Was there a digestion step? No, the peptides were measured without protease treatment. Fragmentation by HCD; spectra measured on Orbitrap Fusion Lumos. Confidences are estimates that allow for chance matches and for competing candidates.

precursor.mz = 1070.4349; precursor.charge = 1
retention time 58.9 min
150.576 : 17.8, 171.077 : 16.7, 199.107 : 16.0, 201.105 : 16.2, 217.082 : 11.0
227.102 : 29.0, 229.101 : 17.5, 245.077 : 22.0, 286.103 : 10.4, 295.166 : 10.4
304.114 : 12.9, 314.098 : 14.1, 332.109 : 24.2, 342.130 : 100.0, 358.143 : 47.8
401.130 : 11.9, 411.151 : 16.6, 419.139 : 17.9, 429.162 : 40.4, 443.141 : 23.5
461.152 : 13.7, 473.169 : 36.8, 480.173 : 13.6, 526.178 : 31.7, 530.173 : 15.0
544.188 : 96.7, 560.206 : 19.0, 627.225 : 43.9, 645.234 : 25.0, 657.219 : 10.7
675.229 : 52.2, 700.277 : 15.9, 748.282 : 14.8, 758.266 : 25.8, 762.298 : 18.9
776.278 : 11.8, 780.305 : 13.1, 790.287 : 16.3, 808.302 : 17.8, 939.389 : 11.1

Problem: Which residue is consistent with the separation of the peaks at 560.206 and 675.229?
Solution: The observed gap, 115.023, agrees with the residue mass of aspartate (D), 115.027.

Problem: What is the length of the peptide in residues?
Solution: Its length is 9 residues.

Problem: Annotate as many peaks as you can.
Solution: 295.166 = y2 +YL; 939.389 = y8; 229.101 = b2 +MP; 358.143 = b3 +E; 473.169 = b4 +D; 560.206 = b5 +S; 675.229 = b6 +D; 776.278 = b7 +T; 657.219 = b6-H2O; 758.266 = b7-H2O; 201.105 = a2; 748.282 = a7; 286.103 = SDT-H2O internal; 304.114 = SDT internal; 314.098 = EDS-H2O internal; 332.109 = EDS internal; 342.130 = PED internal; 419.139 = DSDT internal; 429.162 = PEDS internal; 544.188 = PEDSD internal; 645.234 = PEDSDT internal

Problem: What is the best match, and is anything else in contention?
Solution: MPEDSDTYL (very strong, 99%)

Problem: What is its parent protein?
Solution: ATP-dependent RNA helicase DDX39A (DDX39A, O00148), residues 363 to 371 (other genes whose proteins hold it: 1).

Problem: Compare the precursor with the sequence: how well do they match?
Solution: The calculated value is m/z 1070.4347, and the resulting error is +0.2 ppm.

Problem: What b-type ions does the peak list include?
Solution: b2, b3, b4, b5, b6 and b7.

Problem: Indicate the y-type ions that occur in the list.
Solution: y2 and y8.